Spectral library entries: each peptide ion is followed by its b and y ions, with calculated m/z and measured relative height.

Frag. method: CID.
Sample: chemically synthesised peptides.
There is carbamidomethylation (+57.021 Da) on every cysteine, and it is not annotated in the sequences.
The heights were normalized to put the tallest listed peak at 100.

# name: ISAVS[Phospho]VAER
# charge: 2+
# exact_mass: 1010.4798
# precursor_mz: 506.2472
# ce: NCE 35
ProductMz|rel_int|annotation
811.371|100|y7
641.265|96|y5
837.375|90|b8
175.119|80|y1
474.267|76|y4
406.189|73|y7++
449.705|66|y8++
375.199|64|y3
201.123|47|b2
740.334|42|y6
898.403|36|y8
371.229|33|b4
304.162|27|y2
272.160|20|b3
637.296|11|b6
370.671|7|y6++
538.227|4|b5
708.333|4|b7
//

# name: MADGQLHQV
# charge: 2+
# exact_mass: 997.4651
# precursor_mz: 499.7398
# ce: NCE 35
ProductMz|rel_int|annotation
796.395|100|y7
441.200|43|b8++
753.335|40|b7
383.204|35|y3
203.085|31|b2
681.368|28|y6
867.432|28|y8
318.112|17|b3
616.276|13|b6
434.220|9|y8++
246.145|8|y2
624.346|8|y5
398.701|5|y7++
375.133|4|b4
881.393|2|b8
377.171|1|b7++
//

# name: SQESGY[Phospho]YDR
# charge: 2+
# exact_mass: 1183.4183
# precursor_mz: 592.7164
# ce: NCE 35
ProductMz|rel_int|annotation
840.292|100|y6
969.335|95|y7
753.260|47|y5
216.098|41|b2
345.140|26|b3
453.209|12|y3
696.239|12|y4
432.173|10|b4
485.171|6|y7++
1010.314|6|b8
549.200|4|y8++
732.224|4|b6
290.146|3|y2
175.119|2|y1
489.194|2|b5
895.287|2|b7
//

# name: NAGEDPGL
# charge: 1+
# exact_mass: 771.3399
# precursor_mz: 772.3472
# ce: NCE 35
ProductMz|rel_int|annotation
487.178|100|b5
286.176|32|y3
401.203|21|y4
641.253|15|b7
587.267|9|y6
658.304|8|y7
243.109|4|b3
584.231|4|b6
372.151|3|b4
530.246|2|y5
//

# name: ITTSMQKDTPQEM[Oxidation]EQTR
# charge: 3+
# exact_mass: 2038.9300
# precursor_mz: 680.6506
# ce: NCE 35
ProductMz|rel_int|annotation
517.732|100|y8++
1006.487|51|b9
616.303|32|b11++
568.256|31|y9++
1034.457|27|y8
662.318|23|b6
503.747|22|b9++
533.268|22|y4
809.346|21|y6
790.413|17|b7
905.440|15|b8
534.259|9|b5
754.342|9|b13++
404.225|8|y3
276.167|7|y2
819.367|7|y13++
552.274|6|b10++
882.893|6|b15++
937.404|6|y7
405.177|5|y6++
625.770|5|y10++
933.416|4|b16++
340.655|3|y5++
453.223|3|b8++
469.206|3|y7++
395.710|2|b7++
689.817|2|y11++
862.883|2|y14++
913.406|2|y15++
1231.599|2|b11
753.846|1|y12++
963.930|1|y16++
1135.505|1|y9
1250.532|1|y10
//

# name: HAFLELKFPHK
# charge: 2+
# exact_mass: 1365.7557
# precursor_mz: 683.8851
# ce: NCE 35
ProductMz|rel_int|annotation
299.653|100|b5++
769.472|51|y6
610.832|33|b10++
1158.667|31|y9
598.298|29|b5
839.477|24|b7
528.293|22|y4
656.388|18|y5
1011.599|18|y8
711.382|16|b6
209.103|14|b2
898.515|14|y7
986.546|14|b8
381.224|12|y3
615.356|12|y10++
328.698|10|y5++
356.172|10|b3
469.256|8|b4
284.172|6|y2
1220.657|6|b10
1229.704|6|y10
579.837|4|y9++
385.240|2|y6++
1083.599|2|b9
//